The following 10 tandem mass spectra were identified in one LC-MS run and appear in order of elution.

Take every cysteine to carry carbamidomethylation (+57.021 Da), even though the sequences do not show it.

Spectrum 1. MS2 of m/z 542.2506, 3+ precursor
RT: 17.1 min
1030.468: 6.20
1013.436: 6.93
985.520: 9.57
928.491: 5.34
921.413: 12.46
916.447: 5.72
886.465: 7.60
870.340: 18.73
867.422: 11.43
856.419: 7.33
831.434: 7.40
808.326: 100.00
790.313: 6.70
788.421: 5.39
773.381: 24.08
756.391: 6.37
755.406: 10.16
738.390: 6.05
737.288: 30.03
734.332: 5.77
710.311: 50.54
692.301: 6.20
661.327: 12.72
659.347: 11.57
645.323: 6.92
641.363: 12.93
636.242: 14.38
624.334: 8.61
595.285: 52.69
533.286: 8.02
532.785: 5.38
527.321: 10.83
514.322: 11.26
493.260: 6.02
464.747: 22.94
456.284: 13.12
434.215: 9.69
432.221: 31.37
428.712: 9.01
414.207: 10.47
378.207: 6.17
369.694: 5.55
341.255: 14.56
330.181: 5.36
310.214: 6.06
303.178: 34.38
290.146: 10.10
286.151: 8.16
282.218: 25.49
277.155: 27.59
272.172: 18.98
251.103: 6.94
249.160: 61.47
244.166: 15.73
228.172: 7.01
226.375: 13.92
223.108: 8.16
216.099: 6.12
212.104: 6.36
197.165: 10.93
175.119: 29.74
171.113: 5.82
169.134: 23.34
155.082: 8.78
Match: KVLDANNCDYEQR, 99%
Annotated peaks:
  175.12 y1
  228.17 b2
  286.15 y2-NH3
  303.18 y2
  341.26 b3
  369.69 b7-NH3 2+
  378.21 b7 2+
  414.21 y3-H2O
  432.22 y3
  456.28 b4
  527.32 b5
  595.29 y4
  624.33 b6-NH3
  641.36 b6
  692.30 y5-H2O
  710.31 y5
  755.41 b7
  870.34 y6
  1013.44 b9-NH3
  1030.47 b9

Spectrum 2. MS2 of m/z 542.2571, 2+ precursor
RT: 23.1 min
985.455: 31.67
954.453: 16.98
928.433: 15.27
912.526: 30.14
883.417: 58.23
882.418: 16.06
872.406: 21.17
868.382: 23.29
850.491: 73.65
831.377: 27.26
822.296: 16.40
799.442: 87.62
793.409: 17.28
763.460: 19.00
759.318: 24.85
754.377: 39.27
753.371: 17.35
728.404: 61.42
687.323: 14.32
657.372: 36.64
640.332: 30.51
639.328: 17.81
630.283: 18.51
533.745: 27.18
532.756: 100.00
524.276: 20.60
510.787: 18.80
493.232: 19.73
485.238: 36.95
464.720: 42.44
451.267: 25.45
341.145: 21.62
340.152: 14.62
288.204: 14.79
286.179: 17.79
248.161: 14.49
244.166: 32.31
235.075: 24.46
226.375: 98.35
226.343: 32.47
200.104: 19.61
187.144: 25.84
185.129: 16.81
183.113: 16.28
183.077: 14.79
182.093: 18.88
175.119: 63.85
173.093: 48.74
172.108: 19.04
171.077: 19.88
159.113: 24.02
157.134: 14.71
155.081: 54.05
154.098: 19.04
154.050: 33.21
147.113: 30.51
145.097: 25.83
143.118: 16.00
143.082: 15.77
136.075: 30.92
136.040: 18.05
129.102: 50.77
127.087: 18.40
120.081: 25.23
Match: NPLEWHCK, 90%
Annotated peaks:
  129.10 y1-H2O
  147.11 y1
  485.24 y7 2+
  533.75 precursor-NH3 2+
  630.28 y4
  759.32 y5
  872.41 y6
Apparently also in the isolation window: TALAATNPAVR, charge 2, m/z 542.81; its peaks: b2 173.09, y1 175.12, y6 657.37, y7 728.40, y8 799.44, y9 912.53

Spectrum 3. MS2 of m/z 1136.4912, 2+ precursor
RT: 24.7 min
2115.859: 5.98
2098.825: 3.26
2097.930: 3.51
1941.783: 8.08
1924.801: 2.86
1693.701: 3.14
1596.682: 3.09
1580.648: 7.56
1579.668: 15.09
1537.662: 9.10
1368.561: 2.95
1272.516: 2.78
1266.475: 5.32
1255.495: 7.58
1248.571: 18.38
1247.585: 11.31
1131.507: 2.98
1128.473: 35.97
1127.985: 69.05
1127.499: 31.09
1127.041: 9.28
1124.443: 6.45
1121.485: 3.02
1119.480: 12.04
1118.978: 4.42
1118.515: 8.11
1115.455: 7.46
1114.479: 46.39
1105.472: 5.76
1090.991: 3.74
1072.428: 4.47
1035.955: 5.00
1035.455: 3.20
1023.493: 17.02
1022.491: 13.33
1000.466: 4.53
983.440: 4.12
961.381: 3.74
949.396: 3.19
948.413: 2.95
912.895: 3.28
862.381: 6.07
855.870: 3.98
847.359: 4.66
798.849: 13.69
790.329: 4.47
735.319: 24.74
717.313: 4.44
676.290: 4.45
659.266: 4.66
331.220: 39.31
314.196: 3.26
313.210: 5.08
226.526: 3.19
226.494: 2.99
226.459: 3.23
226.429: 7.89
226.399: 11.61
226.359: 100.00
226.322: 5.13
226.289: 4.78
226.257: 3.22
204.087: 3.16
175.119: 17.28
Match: TTSSANNPNLMYQDECDRR, 99%
Annotated peaks:
  175.12 y1
  313.21 y2-H2O
  314.20 y2-NH3
  331.22 y2
  659.27 b7-NH3
  676.29 b7
  717.31 y5-H2O
  735.32 y5
  790.33 y12-NH3 2+
  798.85 y12 2+
  847.36 y13-NH3 2+
  855.87 y13 2+
  912.90 y14 2+
  948.41 y15 2+
  961.38 y7-NH3
  983.44 b10-NH3
  1000.47 b10
  1035.46 y17 2+
  1035.96 y17 2+ iso1
  1114.48 b11-NH3
  1124.44 y8-NH3
  1127.50 precursor-H2O 2+
  1127.99 precursor-NH3 2+
  1131.51 b11
  1255.50 y9-NH3
  1272.52 y9
  1368.56 y10-NH3
  1537.66 b14
  1579.67 y12-NH3
  1596.68 y12
  1693.70 y13-NH3
  1941.78 b17

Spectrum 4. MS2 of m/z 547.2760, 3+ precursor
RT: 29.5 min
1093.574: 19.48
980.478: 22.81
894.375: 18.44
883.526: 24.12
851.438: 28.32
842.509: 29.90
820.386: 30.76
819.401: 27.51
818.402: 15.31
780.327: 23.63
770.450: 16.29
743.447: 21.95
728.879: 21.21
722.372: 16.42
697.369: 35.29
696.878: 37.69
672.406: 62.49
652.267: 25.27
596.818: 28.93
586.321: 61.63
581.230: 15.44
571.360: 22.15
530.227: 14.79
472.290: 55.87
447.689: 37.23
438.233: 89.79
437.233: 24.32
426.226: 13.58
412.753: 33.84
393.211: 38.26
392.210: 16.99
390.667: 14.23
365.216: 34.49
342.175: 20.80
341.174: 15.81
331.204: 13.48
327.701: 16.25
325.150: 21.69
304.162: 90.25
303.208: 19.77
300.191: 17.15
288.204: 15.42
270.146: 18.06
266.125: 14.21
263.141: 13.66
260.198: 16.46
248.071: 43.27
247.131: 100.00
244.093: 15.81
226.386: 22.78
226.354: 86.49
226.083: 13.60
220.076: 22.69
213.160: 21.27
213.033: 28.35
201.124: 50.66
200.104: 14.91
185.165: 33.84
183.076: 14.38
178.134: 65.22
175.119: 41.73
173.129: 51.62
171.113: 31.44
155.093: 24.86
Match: SCSLVLEHQPDNIK, 99%
Annotated peaks:
  220.08 a2
  248.07 b2
  260.20 y2
  426.23 y7 2+
  586.32 y5
  596.82 y10 2+
  696.88 y12 2+
  851.44 y7
  980.48 y8
  1093.57 y9

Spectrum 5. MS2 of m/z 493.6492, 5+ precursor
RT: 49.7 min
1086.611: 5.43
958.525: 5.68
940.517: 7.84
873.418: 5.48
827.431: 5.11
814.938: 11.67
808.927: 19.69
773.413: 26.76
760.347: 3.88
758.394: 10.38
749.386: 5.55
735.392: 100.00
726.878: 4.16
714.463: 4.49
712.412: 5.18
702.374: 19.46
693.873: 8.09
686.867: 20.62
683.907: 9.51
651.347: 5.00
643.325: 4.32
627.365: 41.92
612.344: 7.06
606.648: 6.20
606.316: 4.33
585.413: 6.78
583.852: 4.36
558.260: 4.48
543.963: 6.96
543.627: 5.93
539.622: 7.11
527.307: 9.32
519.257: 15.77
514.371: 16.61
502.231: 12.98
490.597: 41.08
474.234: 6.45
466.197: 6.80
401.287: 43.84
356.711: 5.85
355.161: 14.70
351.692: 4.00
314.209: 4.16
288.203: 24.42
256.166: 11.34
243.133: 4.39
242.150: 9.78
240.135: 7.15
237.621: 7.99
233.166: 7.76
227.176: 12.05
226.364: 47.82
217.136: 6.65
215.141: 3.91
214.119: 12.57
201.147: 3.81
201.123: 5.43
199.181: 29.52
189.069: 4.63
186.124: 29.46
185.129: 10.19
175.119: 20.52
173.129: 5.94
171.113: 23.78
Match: EKDFQGMLEYHKEDEALLIR, 99%
Annotated peaks:
  175.12 y1
  201.15 y3 2+
  240.14 b2-H2O
  288.20 y2
  355.16 b3-H2O
  401.29 y3
  502.23 b4-H2O
  514.37 y4
  519.26 internal-KDFQ
  543.63 y13 3+
  543.96 y13 3+ iso1
  585.41 y5
  606.32 y15 3+
  606.65 y15 3+ iso1
  612.34 y10 2+
  693.87 y11 2+
  749.39 y12-H2O 2+
  758.39 y12 2+
  814.94 y13 2+
  940.52 y8-H2O
  958.53 y8
  1086.61 y9

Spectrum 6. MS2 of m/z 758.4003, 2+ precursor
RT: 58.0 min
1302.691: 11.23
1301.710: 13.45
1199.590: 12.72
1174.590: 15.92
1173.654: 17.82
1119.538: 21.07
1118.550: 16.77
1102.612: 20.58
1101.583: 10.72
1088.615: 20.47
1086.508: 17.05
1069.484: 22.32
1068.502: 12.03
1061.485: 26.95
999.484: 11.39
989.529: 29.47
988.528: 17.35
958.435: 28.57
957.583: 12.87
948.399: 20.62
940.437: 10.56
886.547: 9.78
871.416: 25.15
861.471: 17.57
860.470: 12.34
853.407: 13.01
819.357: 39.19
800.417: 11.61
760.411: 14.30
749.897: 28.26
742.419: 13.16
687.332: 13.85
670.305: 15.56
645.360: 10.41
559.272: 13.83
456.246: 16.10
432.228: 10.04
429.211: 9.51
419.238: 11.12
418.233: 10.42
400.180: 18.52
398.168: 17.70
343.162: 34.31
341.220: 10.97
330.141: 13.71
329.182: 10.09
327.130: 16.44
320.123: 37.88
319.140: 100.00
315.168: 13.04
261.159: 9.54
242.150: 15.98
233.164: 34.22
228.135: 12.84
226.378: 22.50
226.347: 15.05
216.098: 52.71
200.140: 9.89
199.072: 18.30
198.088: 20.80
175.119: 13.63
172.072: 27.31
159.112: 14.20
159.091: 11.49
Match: QSQALQQELAMLR, 90%
Annotated peaks:
  175.12 y1
  198.09 b2-H2O
  199.07 b2-NH3
  216.10 b2
  327.13 b3-NH3
  398.17 b4-NH3
  419.24 y3
  749.90 precursor-NH3 2+
  860.47 y7
  988.53 y8

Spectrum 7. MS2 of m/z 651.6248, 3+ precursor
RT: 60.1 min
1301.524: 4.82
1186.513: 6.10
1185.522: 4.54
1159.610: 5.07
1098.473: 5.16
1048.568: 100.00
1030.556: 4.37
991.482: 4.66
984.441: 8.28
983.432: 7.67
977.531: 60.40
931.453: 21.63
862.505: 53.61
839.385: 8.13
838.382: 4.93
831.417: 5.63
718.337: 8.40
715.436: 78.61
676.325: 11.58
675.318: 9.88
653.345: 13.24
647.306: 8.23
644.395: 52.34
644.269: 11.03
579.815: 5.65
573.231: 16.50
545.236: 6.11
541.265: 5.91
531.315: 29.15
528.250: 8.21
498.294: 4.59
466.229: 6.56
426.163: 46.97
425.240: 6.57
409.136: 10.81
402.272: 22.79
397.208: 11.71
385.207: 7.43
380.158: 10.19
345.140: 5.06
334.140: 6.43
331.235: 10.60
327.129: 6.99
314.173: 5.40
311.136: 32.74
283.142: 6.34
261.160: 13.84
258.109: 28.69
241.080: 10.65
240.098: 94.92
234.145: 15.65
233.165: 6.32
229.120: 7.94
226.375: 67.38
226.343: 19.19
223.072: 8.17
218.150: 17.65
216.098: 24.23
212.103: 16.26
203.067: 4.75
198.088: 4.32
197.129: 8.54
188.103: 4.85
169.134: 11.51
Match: NTEPVLDSDGSYFMYSK, 90%
Annotated peaks:
  188.10 a2
  198.09 b2-H2O
  216.10 b2
  234.15 y2
  327.13 b3-H2O
  345.14 b3
  397.21 y3
  528.25 y4
  541.27 b5
  675.32 y5
  838.38 y6
  839.39 b8-NH3

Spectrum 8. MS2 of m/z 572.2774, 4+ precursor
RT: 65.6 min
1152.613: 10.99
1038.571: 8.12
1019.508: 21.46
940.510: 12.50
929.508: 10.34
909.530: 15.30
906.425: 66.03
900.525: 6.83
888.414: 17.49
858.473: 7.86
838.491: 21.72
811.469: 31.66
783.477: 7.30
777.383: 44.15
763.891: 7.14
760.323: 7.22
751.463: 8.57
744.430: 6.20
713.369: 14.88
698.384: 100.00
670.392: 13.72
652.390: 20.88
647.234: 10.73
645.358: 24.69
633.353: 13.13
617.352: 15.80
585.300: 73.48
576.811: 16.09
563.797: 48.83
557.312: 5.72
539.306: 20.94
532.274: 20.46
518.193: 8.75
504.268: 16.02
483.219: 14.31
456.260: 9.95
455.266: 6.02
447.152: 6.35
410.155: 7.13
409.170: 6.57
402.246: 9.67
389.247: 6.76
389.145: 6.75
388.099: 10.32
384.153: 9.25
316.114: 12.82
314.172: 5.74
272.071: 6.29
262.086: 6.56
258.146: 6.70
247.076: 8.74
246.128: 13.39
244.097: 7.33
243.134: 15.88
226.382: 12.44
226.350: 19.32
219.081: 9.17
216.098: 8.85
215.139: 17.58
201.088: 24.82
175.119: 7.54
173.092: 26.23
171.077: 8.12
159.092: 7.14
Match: AEDMAELTCLNEASVLHNLR, 99%
Annotated peaks:
  173.09 a2
  175.12 y1
  201.09 b2
  258.15 internal-ASV
  314.17 internal-AEL
  316.11 b3
  402.25 y3
  447.15 b4
  455.27 y8 2+
  518.19 b5
  539.31 y4
  576.81 y10 2+
  633.35 y11 2+
  647.23 b6
  652.39 y5
  713.37 y12 2+
  751.46 y6
  760.32 b7
  763.89 y13 2+
  838.49 y7
  909.53 y8
  1038.57 y9
  1152.61 y10
Apparently also in the isolation window: RAVEELLECLDLEK, charge 3, m/z 572.97; its peaks: b4 456.26, y4 504.27, b5 585.30, y5 617.35, b6 698.38, y6 777.38, b7 811.47, y7 906.43, b8 940.51, y8 1019.51

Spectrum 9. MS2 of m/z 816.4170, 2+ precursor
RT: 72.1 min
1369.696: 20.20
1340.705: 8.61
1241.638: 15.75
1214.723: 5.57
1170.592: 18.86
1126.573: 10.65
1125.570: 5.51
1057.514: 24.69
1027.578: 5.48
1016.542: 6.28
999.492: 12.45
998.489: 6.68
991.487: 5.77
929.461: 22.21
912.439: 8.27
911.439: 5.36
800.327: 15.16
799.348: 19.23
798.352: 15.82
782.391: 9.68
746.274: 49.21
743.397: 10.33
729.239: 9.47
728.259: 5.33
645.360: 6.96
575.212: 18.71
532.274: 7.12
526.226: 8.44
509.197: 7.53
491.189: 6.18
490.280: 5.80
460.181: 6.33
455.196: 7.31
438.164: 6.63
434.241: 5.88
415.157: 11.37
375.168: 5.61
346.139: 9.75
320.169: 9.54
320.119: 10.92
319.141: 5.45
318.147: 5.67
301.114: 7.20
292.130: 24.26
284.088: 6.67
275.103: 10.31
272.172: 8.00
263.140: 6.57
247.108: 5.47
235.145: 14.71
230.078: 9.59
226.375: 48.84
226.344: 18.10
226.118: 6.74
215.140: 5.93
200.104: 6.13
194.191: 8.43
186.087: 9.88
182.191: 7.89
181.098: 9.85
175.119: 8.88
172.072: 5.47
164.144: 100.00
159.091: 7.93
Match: VYGAALQFYEAFPR, 99%
Annotated peaks:
  175.12 y1
  200.10 internal-GAA
  235.15 a2
  263.14 b2
  272.17 y2
  292.13 internal-YGA
  490.28 y4
  782.39 y6
  911.44 y7-H2O
  929.46 y7
  1057.51 y8
  1170.59 y9
  1241.64 y10
  1369.70 y12

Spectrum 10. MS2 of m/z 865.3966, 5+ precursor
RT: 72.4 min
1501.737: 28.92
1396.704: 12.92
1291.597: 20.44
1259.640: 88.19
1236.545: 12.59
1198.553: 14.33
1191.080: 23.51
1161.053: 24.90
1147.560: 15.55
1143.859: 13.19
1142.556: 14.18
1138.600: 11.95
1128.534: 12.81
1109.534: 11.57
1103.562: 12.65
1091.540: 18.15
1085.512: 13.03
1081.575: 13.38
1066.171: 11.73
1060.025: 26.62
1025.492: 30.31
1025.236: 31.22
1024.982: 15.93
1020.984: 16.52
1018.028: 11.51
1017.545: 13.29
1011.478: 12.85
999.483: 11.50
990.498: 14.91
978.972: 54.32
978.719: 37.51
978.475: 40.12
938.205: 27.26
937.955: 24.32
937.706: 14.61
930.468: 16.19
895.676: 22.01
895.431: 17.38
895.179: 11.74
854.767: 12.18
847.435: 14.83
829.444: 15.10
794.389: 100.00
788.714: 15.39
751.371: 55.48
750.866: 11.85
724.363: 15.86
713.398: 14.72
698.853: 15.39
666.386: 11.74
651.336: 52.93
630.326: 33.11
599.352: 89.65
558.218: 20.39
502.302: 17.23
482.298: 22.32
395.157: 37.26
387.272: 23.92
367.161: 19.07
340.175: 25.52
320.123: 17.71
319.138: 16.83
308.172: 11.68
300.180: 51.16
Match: EPGEYAVHIMCDDEDIKDSPYMAFIHPATGGYNPDLVR, 90%
Annotated peaks:
  300.18 y5 2+
  308.17 internal-AVH
  387.27 y3
  395.16 b4-H2O
  502.30 y4
  558.22 b5-H2O
  599.35 y5
  630.33 y12 2+
  698.85 y13 2+
  713.40 y6
  854.77 y23 3+
  978.48 b9-H2O
  990.50 y9
  1060.03 y19 2+
  1066.17 y28 3+
  1091.54 y10
  1103.56 y20 2+
  1161.05 y21 2+
  1259.64 y12
  1396.70 y13

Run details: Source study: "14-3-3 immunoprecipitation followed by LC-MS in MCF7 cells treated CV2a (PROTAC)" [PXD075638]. The analysed material came from Homo sapiens. Pan-14-3-3 antibody immunoprecipitation from 1 mg lysate on protein A/G magnetic beads, on-bead trypsin digestion, C18 desalting; nanoLC C18 50 cm, 68 min gradient, Orbitrap Exploris 480, DDA HCD positive mode. Conditions of this sample: strain: MCF7; material: cells; extract: pan-14-3-3 immunoprecipitation. Protease for the digest: trypsin. The peptide ions were fragmented by HCD; the mass spectrometer was Orbitrap Exploris 480.